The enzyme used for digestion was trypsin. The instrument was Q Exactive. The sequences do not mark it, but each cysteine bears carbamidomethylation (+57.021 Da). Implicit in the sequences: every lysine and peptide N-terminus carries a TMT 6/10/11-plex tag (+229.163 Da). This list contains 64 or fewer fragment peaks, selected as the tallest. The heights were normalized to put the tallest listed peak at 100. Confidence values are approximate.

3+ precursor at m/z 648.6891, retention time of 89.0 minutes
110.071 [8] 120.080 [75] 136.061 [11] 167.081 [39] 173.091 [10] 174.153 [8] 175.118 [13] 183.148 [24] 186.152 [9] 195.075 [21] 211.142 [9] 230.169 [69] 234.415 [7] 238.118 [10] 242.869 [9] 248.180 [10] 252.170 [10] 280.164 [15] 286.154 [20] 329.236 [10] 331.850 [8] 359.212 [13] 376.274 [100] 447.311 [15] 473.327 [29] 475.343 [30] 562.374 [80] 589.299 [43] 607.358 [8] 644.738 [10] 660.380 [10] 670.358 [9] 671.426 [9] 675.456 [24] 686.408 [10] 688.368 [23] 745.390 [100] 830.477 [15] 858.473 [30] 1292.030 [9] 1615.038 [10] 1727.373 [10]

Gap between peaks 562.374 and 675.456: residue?
Spacing 113.082 -> leucine or isoleucine (L/I), residue mass 113.084.

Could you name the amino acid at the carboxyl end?
Lysine (K).

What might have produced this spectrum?
EETVGIFS(ph)PLSVK (near certain)

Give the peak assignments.
y1 = 376.274, b5 = 745.390, y3 = 562.374, immonium F = 120.080, tag ion = 230.169, b3 = 589.299, y2 = 475.343, b6 = 858.473, PL-28 internal = 183.148, y4 = 675.456, b4 = 688.368, a6 = 830.477, b1 = 359.212, b4-18 = 670.358, PL internal = 211.142

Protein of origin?
E3 ubiquitin-protein ligase SHPRH (SHPRH, Q149N8), residues 86 to 98.

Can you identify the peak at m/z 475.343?
That's y2 at m/z 475.343, in other words the last 2 residues (VK), charge 1+.